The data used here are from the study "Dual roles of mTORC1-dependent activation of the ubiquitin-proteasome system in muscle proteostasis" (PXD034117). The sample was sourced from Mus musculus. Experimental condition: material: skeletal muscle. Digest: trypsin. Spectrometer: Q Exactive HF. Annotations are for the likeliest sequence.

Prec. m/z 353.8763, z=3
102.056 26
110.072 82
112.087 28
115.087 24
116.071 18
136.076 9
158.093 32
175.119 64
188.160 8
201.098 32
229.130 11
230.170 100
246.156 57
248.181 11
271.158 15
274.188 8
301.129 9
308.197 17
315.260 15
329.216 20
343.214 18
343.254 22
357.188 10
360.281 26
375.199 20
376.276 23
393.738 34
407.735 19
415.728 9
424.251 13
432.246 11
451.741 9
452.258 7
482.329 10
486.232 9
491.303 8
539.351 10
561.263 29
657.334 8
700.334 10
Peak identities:
* 175.119 = y1
* 246.156 = y2
* 375.199 = y3
* 561.263 = y5
* 343.254 = b1
* 343.214 = b4^2
* 407.735 = b5^2
* 158.093 = y1-17
* 229.130 = y2-17
* 357.188 = y3-18
* 486.232 = y4-18
* 700.334 = y6-17
* 482.329 = b2-17
* 539.351 = b3-17
* 315.260 = a1
* 102.056 = imm. E
* 112.087 = imm. R-17
* 230.170 = whole tag
Candidate peptides:
* (+229.16)-LRGEEAR, near certain, 99%
Theoretical neutral mass: 1058.6035 Da; Precursor mass error: +3.3 ppm; Neutral mass: 1058.607 Da; Stretches of unproven order: G3-E4